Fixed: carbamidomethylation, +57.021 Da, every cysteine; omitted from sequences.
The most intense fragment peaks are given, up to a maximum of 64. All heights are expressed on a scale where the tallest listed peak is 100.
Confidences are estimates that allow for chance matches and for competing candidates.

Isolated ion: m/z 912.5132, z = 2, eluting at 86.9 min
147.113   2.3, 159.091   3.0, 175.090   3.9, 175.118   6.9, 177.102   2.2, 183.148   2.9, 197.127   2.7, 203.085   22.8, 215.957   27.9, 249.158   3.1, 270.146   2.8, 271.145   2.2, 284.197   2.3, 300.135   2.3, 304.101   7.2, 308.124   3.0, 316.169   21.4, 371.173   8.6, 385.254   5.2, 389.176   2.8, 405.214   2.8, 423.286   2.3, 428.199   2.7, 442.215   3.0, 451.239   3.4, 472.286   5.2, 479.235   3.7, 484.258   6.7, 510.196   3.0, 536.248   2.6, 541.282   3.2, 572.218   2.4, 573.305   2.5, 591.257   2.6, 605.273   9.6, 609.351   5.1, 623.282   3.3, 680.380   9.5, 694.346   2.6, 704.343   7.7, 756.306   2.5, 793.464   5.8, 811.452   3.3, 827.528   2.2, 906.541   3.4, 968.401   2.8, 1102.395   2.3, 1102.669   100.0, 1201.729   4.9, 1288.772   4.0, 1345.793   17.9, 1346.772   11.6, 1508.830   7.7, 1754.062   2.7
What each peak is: 175.090 a2; 175.118 y1; 197.127 int VP; 203.085 b2; 308.124 int YGS; 316.169 b3; 385.254 y3; 405.214 int ALYG; 451.239 a4; 472.286 y4; 479.235 b4; 536.248 b5; 605.273 b6-18; 609.351 y5; 623.282 b6; 680.380 y6; 704.343 b7-18; 793.464 y7; 906.541 y8; 1102.669 y10; 1201.729 y11; 1288.772 y12; 1345.793 y13; 1508.830 y14
Putative IDs:
1. MALYGSVPVLLAHSPLR (confident)
PTMs: none
Molecular formula: C84H138N22O21S
Calculated mass: 1823.0128 Da
Precursor error: -0.5 ppm
Intensity explained: 67%
Cleavages seen: 13 of 16
Protein match: Neutral alpha-glucosidase AB (GANAB, F1N6Y1)
Observed mass: 1823.012 Da
Order taken from the database: M1-A2, P8-V9, P15-L16

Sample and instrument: Species: Bos taurus. Recorded for this sample: material: anterior pituitary; time: 21 weeks of age. Peptides were produced with trypsin as the protease. These are HCD spectra acquired on Q Exactive HF.